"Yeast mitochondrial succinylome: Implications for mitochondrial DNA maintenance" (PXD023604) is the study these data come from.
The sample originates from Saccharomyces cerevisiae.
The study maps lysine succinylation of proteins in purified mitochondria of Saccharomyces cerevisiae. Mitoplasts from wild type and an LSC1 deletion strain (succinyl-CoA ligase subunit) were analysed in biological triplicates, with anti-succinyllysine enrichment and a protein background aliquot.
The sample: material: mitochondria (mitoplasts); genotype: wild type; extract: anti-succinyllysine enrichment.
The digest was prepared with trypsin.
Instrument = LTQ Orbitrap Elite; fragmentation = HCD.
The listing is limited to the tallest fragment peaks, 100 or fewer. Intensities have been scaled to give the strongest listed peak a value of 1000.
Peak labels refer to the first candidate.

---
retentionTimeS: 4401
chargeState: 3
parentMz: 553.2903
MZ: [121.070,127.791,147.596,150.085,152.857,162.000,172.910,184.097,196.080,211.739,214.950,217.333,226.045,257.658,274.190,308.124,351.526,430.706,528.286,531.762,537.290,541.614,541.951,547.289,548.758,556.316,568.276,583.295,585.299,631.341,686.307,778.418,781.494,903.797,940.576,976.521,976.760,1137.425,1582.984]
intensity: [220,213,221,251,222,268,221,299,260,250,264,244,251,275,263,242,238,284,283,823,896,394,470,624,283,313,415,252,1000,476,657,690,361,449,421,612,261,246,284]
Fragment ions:
* 274.19 = y2
* 528.29 = y8-H2O 2+
* 537.29 = y8 2+
* 547.29 = precursor-H2O 3+
* 568.28 = b5-NH3
* 585.30 = b5
* 631.34 = y4
* 778.42 = y5
* 976.52 = y7
Candidate sequences:
  KAEQQPPTFK[Succinyl]EVR: 90%
PTMs: succinylation on K10; Theoretical neutral mass: 1656.8471 Da; Precursor mass error: +1.2 ppm; Matched intensity: 36%; Bonds covered: 5 of 12; Protein: Holocytochrome-c synthase (CYC3, P06182); Residues: 203-215; Precursor neutral mass: 1656.849 Da